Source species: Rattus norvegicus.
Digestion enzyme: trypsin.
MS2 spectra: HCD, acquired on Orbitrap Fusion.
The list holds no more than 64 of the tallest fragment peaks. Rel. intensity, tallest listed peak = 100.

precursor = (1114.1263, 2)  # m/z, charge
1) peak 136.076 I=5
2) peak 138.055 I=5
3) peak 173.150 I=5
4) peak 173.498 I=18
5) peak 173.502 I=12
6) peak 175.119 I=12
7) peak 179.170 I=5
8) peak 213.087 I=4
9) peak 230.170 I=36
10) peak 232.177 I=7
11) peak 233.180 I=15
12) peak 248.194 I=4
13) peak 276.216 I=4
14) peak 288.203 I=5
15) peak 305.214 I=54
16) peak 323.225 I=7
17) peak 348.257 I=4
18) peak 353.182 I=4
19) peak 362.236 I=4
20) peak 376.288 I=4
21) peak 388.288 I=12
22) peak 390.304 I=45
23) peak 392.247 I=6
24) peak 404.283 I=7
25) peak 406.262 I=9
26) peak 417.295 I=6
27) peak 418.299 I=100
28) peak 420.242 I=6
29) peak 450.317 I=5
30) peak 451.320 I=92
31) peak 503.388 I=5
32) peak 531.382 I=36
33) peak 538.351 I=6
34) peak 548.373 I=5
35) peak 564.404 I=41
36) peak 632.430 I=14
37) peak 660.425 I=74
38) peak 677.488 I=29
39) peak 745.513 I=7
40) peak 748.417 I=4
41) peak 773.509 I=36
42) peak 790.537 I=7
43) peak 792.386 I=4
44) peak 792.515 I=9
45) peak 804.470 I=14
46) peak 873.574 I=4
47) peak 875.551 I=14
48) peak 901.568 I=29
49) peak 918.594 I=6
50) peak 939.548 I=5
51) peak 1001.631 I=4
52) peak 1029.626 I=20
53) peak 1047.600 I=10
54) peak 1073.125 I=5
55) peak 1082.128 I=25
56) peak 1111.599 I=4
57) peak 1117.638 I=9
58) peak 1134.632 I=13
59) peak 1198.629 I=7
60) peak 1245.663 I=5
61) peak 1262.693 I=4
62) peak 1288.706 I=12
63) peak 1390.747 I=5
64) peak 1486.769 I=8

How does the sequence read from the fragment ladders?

Precursor record: m/z 1114.1263 | charge 2+ | neutral mass 2226.238 Da.

From a start of water plus a proton (19.018), the y ions read from the C-terminal end:
y1 451.320: +432.302 = K(+304.21)
y2 564.404: +113.084 = L/I
y3 677.488: +113.084 = L/I
y4 792.515: +115.027 = D
y5 939.548: +147.033 = M(+15.99)
y7 1111.599: +172.051 = perhaps D + G (order unknown)
y8 1198.629: +87.030 = S
Gap from the last y ion to MH+: 1028.62 = a gap (residues unknown)

b ions read from the N-terminal end; the starting point is a proton (1.007):
b1 418.299: +417.292 = L/I with the terminal +304.21
b2 531.382: +113.083 = L/I
b3 660.425: +129.043 = E
b4 773.509: +113.084 = L/I
b5 901.568: +128.059 = Q
b6 1029.626: +128.058 = Q
b(n) 1288.706: +259.080 = perhaps C(+57.02) + V, or M + Q (order unknown)

So far the sequence reads [TMTpro]-LLELQQS[gap 172.051]M[Oxidation]DLLK[TMTpro], with masses in place of the unread parts. Any L could be I.

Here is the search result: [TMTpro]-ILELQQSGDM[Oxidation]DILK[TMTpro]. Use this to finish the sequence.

GD accounts for the 172.051 gap (calc. 172.048).
The peptide's calculated mass is 2226.243 Da.

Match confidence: 99%
Annotated peaks:
305.214	whole tag
390.304	a1
418.299	b1
451.320	y1
503.388	a2
531.382	b2
564.404	y2
632.430	a3
660.425	b3
677.488	y3
745.513	a4
773.509	b4
792.515	y4
873.574	a5
875.551	y5-CH4SO
901.568	b5
939.548	y5
1001.631	a6
1029.626	b6
1047.600	y7-CH4SO
1082.128	p-CH4SO^2
1111.599	y7
1134.632	y8-CH4SO
1198.629	y8
1262.693	y9-CH4SO
1288.706	b9
1390.747	y10-CH4SO
1486.769	b11-CH4SO